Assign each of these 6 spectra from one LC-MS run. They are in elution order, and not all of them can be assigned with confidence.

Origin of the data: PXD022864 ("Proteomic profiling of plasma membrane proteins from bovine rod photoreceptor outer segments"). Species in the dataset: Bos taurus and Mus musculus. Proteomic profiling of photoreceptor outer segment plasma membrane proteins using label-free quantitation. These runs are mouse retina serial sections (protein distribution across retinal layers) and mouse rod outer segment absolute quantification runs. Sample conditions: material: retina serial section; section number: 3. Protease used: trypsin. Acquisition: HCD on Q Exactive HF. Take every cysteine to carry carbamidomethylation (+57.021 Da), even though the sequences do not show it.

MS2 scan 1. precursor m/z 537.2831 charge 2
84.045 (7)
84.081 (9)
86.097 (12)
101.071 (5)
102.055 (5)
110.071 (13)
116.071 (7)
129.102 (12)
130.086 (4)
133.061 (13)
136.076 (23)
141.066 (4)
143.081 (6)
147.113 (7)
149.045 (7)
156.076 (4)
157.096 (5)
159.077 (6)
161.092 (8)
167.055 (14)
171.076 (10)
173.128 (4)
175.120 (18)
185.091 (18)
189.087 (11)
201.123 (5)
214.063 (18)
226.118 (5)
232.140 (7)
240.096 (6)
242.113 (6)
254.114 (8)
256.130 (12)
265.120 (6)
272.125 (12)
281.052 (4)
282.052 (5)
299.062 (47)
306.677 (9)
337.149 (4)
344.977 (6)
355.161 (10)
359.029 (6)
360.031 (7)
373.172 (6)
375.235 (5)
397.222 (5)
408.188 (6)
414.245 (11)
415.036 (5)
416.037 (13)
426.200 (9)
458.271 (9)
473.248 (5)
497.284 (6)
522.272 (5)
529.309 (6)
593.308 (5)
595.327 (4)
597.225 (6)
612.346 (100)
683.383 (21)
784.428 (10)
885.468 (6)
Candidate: STTTAPTPAAR
Reliability: 99%
Theoretical neutral mass: 1072.5513 Da; Precursor error: +0.3 ppm; Share of listed intensity explained: 34%; Neutral mass: 1072.552 Da; Peptide ends: one end was not made by the enzyme
Fragment matches:
84.045 (7) [n/a]
84.081 (9) [n/a]
86.097 (12) [n/a]
101.071 (5) [n/a]
102.055 (5) [n/a]
110.071 (13) [n/a]
116.071 (7) [n/a]
129.102 (12) [n/a]
130.086 (4) [n/a]
133.061 (13) [n/a]
136.076 (23) [n/a]
141.066 (4) [n/a]
143.081 (6) [n/a]
147.113 (7) [n/a]
149.045 (7) [n/a]
156.076 (4) [n/a]
157.096 (5) [n/a]
159.077 (6) [n/a]
161.092 (8) [a2]
167.055 (14) [n/a]
171.076 (10) [b2-H2O]
173.128 (4) [n/a]
175.120 (18) [y1]
185.091 (18) [n/a]
189.087 (11) [b2]
201.123 (5) [n/a]
214.063 (18) [n/a]
226.118 (5) [n/a]
232.140 (7) [n/a]
240.096 (6) [n/a]
242.113 (6) [n/a]
254.114 (8) [n/a]
256.130 (12) [n/a]
265.120 (6) [n/a]
272.125 (12) [b3-H2O]
281.052 (4) [n/a]
282.052 (5) [n/a]
299.062 (47) [n/a]
306.677 (9) [y6^2+]
337.149 (4) [n/a]
344.977 (6) [n/a]
355.161 (10) [n/a]
359.029 (6) [n/a]
360.031 (7) [n/a]
373.172 (6) [b4-H2O]
375.235 (5) [n/a]
397.222 (5) [y4-NH3]
408.188 (6) [n/a]
414.245 (11) [y4]
415.036 (5) [n/a]
416.037 (13) [n/a]
426.200 (9) [n/a]
458.271 (9) [n/a]
473.248 (5) [n/a]
497.284 (6) [y5-H2O]
522.272 (5) [n/a]
529.309 (6) [n/a]
593.308 (5) [n/a]
595.327 (4) [n/a]
597.225 (6) [n/a]
612.346 (100) [y6]
683.383 (21) [y7]
784.428 (10) [y8]
885.468 (6) [n/a]

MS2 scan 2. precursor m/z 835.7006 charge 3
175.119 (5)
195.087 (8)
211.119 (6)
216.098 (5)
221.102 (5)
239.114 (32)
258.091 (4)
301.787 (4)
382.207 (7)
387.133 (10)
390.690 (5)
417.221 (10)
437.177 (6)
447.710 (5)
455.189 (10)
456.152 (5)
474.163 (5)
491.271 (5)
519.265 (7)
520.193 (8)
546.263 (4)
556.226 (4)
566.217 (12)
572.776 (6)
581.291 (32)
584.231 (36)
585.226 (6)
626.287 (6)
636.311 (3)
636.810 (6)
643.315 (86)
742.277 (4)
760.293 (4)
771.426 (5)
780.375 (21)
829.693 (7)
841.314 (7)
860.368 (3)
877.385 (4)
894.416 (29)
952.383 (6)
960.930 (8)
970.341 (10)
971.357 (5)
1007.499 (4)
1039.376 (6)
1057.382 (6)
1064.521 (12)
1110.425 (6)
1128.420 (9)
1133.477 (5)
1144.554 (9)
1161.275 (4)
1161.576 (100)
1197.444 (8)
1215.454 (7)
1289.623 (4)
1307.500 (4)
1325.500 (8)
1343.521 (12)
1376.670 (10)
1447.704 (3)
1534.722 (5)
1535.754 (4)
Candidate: HTTDEPCESASQPGINHPENQR with an M+1 precursor
Reliability: 99%
Theoretical neutral mass: 2503.0782 Da; Share of listed intensity explained: 88%; Neutral mass: 2504.080 Da (M+1 peak)
Fragment matches:
175.119 (5) [y1]
195.087 (8) [n/a]
211.119 (6) [a2]
216.098 (5) [internal SQ]
221.102 (5) [b2-H2O]
239.114 (32) [b2]
258.091 (4) [internal PC]
301.787 (4) [n/a]
382.207 (7) [internal PGIN]
387.133 (10) [internal EPC]
390.690 (5) [y6^2+]
417.221 (10) [y3]
437.177 (6) [b4-H2O]
447.710 (5) [y7^2+]
455.189 (10) [b4]
456.152 (5) [n/a]
474.163 (5) [internal PCES]
491.271 (5) [n/a]
519.265 (7) [internal PGINH]
520.193 (8) [b9-H2O^2+]
546.263 (4) [y4]
556.226 (4) [n/a]
566.217 (12) [b5-H2O]
572.776 (6) [y10-NH3^2+]
581.291 (32) [y10^2+]
584.231 (36) [b5]
585.226 (6) [n/a]
626.287 (6) [y5-NH3]
636.311 (3) [y11-H2O^2+]
636.810 (6) [y11-NH3^2+]
643.315 (86) [y5]
742.277 (4) [n/a]
760.293 (4) [n/a]
771.426 (5) [n/a]
780.375 (21) [y6]
829.693 (7) [precursor-NH3^3+]
841.314 (7) [b7]
860.368 (3) [n/a]
877.385 (4) [y7-NH3]
894.416 (29) [y7]
952.383 (6) [n/a]
960.930 (8) [y17^2+]
970.341 (10) [n/a]
971.357 (5) [n/a]
1007.499 (4) [y8]
1039.376 (6) [b9-H2O]
1057.382 (6) [b9]
1064.521 (12) [y9]
1110.425 (6) [b10-H2O]
1128.420 (9) [b10]
1133.477 (5) [y20^2+]
1144.554 (9) [y10-NH3]
1161.275 (4) [n/a]
1161.576 (100) [y10]
1197.444 (8) [b11-H2O]
1215.454 (7) [b11]
1289.623 (4) [y11]
1307.500 (4) [n/a]
1325.500 (8) [b12-H2O]
1343.521 (12) [b12]
1376.670 (10) [y12]
1447.704 (3) [y13]
1534.722 (5) [y14]
1535.754 (4) [n/a]

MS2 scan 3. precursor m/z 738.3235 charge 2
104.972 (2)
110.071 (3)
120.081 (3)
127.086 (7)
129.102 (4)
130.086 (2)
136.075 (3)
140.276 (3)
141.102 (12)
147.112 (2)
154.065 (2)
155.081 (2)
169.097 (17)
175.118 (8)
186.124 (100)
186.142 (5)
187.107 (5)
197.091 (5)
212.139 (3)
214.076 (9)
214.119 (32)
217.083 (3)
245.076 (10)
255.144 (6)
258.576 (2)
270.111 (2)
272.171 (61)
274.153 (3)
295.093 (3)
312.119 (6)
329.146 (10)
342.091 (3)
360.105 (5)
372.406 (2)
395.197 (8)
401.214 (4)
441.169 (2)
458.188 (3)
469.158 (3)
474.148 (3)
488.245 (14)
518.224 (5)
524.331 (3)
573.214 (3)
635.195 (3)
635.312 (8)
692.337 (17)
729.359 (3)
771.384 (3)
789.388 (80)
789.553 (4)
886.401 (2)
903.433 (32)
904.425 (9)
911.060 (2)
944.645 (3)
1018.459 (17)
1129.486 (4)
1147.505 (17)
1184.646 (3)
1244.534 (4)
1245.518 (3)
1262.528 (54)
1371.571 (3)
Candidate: NVDEDNPGFSEPR
Reliability: 99%
Theoretical neutral mass: 1474.6325 Da; Precursor error: -0.0 ppm; Share of listed intensity explained: 81%; Neutral mass: 1474.632 Da; Peptide ends: one end was not made by the enzyme
Fragment matches:
104.972 (2) [n/a]
110.071 (3) [n/a]
120.081 (3) [imm F]
127.086 (7) [internal PG-CO]
129.102 (4) [n/a]
130.086 (2) [n/a]
136.075 (3) [n/a]
140.276 (3) [n/a]
141.102 (12) [n/a]
147.112 (2) [n/a]
154.065 (2) [n/a]
155.081 (2) [internal PG]
169.097 (17) [n/a]
175.118 (8) [y1]
186.124 (100) [a2]
186.142 (5) [n/a]
187.107 (5) [n/a]
197.091 (5) [b2-NH3]
212.139 (3) [n/a]
214.076 (9) [n/a]
214.119 (32) [b2]
217.083 (3) [internal SE]
245.076 (10) [internal DE]
255.144 (6) [y2-NH3]
258.576 (2) [n/a]
270.111 (2) [n/a]
272.171 (61) [y2]
274.153 (3) [n/a]
295.093 (3) [n/a]
312.119 (6) [b3-NH3]
329.146 (10) [b3]
342.091 (3) [internal DED-H2O]
360.105 (5) [internal DED]
372.406 (2) [n/a]
395.197 (8) [y7^2+]
401.214 (4) [y3]
441.169 (2) [n/a]
458.188 (3) [b4]
469.158 (3) [n/a]
474.148 (3) [internal DEDN]
488.245 (14) [y4]
518.224 (5) [internal PGFSE]
524.331 (3) [n/a]
573.214 (3) [b5]
635.195 (3) [n/a]
635.312 (8) [y5]
692.337 (17) [y6]
729.359 (3) [n/a]
771.384 (3) [y7-H2O]
789.388 (80) [y7]
789.553 (4) [n/a]
886.401 (2) [y8-NH3]
903.433 (32) [y8]
904.425 (9) [n/a]
911.060 (2) [n/a]
944.645 (3) [n/a]
1018.459 (17) [y9]
1129.486 (4) [y10-H2O]
1147.505 (17) [y10]
1184.646 (3) [n/a]
1244.534 (4) [n/a]
1245.518 (3) [n/a]
1262.528 (54) [y11]
1371.571 (3) [n/a]

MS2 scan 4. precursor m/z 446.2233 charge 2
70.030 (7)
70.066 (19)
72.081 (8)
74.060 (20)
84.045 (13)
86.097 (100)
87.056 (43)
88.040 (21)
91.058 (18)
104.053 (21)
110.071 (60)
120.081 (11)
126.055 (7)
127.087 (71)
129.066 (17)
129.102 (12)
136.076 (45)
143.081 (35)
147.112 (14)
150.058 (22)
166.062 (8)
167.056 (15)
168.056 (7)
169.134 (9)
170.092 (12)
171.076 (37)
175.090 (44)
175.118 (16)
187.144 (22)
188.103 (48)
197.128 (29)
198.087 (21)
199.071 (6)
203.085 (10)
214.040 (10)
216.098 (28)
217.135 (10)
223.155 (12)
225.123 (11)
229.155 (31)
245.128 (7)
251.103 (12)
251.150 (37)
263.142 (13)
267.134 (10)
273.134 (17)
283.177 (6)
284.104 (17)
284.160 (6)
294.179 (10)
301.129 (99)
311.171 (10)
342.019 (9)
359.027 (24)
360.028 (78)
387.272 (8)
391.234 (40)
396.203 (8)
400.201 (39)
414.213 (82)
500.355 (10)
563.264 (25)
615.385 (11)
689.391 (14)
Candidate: NTIYHLM
Reliability: 75%
Neutral mass: 890.432 Da
Fragment matches:
70.030 (7) [n/a]
70.066 (19) [n/a]
72.081 (8) [n/a]
74.060 (20) [imm T]
84.045 (13) [n/a]
86.097 (100) [imm L/I]
87.056 (43) [a1]
88.040 (21) [n/a]
91.058 (18) [n/a]
104.053 (21) [imm M]
110.071 (60) [imm H]
120.081 (11) [n/a]
126.055 (7) [n/a]
127.087 (71) [n/a]
129.066 (17) [n/a]
129.102 (12) [n/a]
136.076 (45) [imm Y]
143.081 (35) [n/a]
147.112 (14) [n/a]
150.058 (22) [y1]
166.062 (8) [n/a]
167.056 (15) [n/a]
168.056 (7) [n/a]
169.134 (9) [n/a]
170.092 (12) [n/a]
171.076 (37) [n/a]
175.090 (44) [n/a]
175.118 (16) [n/a]
187.144 (22) [n/a]
188.103 (48) [a2]
197.128 (29) [n/a]
198.087 (21) [b2-H2O]
199.071 (6) [b2-NH3]
203.085 (10) [n/a]
214.040 (10) [n/a]
216.098 (28) [b2]
217.135 (10) [n/a]
223.155 (12) [n/a]
225.123 (11) [n/a]
229.155 (31) [n/a]
245.128 (7) [n/a]
251.103 (12) [n/a]
251.150 (37) [n/a]
263.142 (13) [y2]
267.134 (10) [n/a]
273.134 (17) [n/a]
283.177 (6) [n/a]
284.104 (17) [n/a]
284.160 (6) [n/a]
294.179 (10) [n/a]
301.129 (99) [n/a]
311.171 (10) [b3-H2O]
342.019 (9) [n/a]
359.027 (24) [n/a]
360.028 (78) [n/a]
387.272 (8) [n/a]
391.234 (40) [n/a]
396.203 (8) [n/a]
400.201 (39) [y3]
414.213 (82) [internal IYH]
500.355 (10) [n/a]
563.264 (25) [y4]
615.385 (11) [n/a]
689.391 (14) [n/a]

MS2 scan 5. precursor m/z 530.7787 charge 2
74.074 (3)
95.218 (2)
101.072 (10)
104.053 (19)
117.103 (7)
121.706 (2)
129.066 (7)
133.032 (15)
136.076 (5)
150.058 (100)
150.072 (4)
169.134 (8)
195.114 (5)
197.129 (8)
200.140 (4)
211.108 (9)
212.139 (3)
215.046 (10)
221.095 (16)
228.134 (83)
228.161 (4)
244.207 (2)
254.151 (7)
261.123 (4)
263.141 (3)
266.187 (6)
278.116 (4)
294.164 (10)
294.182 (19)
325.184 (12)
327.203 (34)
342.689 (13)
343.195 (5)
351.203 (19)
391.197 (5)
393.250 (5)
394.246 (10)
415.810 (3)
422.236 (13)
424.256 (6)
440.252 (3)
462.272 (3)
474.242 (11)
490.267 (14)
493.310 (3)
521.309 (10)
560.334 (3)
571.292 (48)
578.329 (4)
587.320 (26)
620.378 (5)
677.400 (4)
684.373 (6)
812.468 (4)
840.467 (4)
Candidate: VQVYPPVGAM
Reliability: 99%
Theoretical neutral mass: 1059.5423 Da; Precursor error: +0.5 ppm; Share of listed intensity explained: 74%; Neutral mass: 1059.543 Da; Peptide ends: one end was not made by the enzyme
Fragment matches:
74.074 (3) [n/a]
95.218 (2) [n/a]
101.072 (10) [imm Q]
104.053 (19) [imm M]
117.103 (7) [n/a]
121.706 (2) [n/a]
129.066 (7) [internal GA]
133.032 (15) [n/a]
136.076 (5) [imm Y]
150.058 (100) [y1]
150.072 (4) [n/a]
169.134 (8) [internal PV-CO]
195.114 (5) [internal PP]
197.129 (8) [internal PV]
200.140 (4) [a2]
211.108 (9) [b2-NH3]
212.139 (3) [n/a]
215.046 (10) [n/a]
221.095 (16) [y2]
228.134 (83) [b2]
228.161 (4) [n/a]
244.207 (2) [n/a]
254.151 (7) [internal PVG]
261.123 (4) [internal YP]
263.141 (3) [internal VY]
266.187 (6) [n/a]
278.116 (4) [y3]
294.164 (10) [n/a]
294.182 (19) [internal PPV]
325.184 (12) [n/a]
327.203 (34) [b3]
342.689 (13) [n/a]
343.195 (5) [n/a]
351.203 (19) [internal PPVG]
391.197 (5) [internal QVY]
393.250 (5) [n/a]
394.246 (10) [n/a]
415.810 (3) [n/a]
422.236 (13) [n/a]
424.256 (6) [n/a]
440.252 (3) [n/a]
462.272 (3) [a4]
474.242 (11) [y5]
490.267 (14) [b4]
493.310 (3) [n/a]
521.309 (10) [n/a]
560.334 (3) [n/a]
571.292 (48) [y6]
578.329 (4) [n/a]
587.320 (26) [b5]
620.378 (5) [n/a]
677.400 (4) [n/a]
684.373 (6) [b6]
812.468 (4) [a8]
840.467 (4) [b8]

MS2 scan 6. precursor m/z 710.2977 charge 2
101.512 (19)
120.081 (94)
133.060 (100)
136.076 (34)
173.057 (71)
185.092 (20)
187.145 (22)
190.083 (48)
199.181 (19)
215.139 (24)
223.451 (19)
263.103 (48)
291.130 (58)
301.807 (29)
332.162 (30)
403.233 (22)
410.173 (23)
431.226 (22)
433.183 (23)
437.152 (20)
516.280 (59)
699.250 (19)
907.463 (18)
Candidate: FDFCEPSFVTGN
Reliability: 99%
Theoretical neutral mass: 1418.5813 Da; Precursor error: -0.3 ppm; Share of listed intensity explained: 63%; Neutral mass: 1418.581 Da; Peptide ends: one end was not made by the enzyme
Fragment matches:
101.512 (19) [n/a]
120.081 (94) [imm F]
133.060 (100) [y1]
136.076 (34) [n/a]
173.057 (71) [y2-NH3]
185.092 (20) [internal PS]
187.145 (22) [n/a]
190.083 (48) [y2]
199.181 (19) [n/a]
215.139 (24) [n/a]
223.451 (19) [n/a]
263.103 (48) [b2]
291.130 (58) [y3]
301.807 (29) [n/a]
332.162 (30) [internal PSF]
403.233 (22) [n/a]
410.173 (23) [b3]
431.226 (22) [n/a]
433.183 (23) [n/a]
437.152 (20) [internal FCE]
516.280 (59) [n/a]
699.250 (19) [b5]
907.463 (18) [n/a]